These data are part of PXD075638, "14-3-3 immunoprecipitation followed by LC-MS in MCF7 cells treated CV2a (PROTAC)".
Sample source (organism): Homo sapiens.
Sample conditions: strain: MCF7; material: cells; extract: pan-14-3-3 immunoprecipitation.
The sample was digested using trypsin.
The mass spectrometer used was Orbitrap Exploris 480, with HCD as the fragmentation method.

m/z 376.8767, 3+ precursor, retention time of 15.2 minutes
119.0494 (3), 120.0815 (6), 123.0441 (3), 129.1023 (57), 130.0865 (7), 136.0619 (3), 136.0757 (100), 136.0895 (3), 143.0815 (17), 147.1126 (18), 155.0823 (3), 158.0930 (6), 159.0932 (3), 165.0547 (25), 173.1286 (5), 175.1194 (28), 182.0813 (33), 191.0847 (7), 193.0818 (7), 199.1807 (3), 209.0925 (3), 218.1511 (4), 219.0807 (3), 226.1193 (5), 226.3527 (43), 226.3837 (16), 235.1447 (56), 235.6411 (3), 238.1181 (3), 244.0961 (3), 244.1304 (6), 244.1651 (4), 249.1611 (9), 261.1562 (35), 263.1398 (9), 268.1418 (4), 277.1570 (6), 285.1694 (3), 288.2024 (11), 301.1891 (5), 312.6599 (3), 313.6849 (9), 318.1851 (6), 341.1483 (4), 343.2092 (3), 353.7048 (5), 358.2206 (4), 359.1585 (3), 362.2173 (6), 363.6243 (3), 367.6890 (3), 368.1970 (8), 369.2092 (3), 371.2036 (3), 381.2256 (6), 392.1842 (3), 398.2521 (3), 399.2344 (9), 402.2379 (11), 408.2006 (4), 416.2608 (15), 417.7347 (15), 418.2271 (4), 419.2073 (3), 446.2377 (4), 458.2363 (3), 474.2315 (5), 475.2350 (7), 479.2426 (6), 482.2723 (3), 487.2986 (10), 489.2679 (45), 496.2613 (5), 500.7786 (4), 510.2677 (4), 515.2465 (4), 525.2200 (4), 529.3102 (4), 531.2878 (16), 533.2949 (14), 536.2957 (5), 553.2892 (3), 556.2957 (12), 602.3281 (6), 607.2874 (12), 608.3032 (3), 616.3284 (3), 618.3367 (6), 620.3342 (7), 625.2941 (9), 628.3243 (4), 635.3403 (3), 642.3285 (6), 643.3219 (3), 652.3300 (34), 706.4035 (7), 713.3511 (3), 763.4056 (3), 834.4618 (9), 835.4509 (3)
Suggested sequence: QRLEDAQLR
Confidence in the match: probable
Other contenders: nothing close
PTMs: none
Chemical formula: C46H81N17O16
Monoisotopic mass: 1127.6047 Da
Error: +3.1 ppm
Intensity explained: 14%
Source protein: Protein WWC3 (WWC3, Q9ULE0)
Residues: 1119-1127
Stretches of unproven order: none
Fragment matches:
mz,ion
175.1194,y1 +R
288.2024,y2 +L
416.2608,y3 +Q
487.2986,y4 +A
602.3281,y5 +D
500.7786,y8++ +RLE
285.1694,b2 +QR
398.2521,b3 +L
642.3285,b5 +ED
713.3511,b6 +A
158.0930,y1-NH3
136.0895,y2-NH3++
399.2344,y3-NH3
235.6411,y4-NH3++
268.1418,b2-NH3
381.2256,b3-NH3
510.2677,b4-NH3
625.2941,b5-NH3
312.6599,b5-H2O++
371.2036,precursor-NH3+++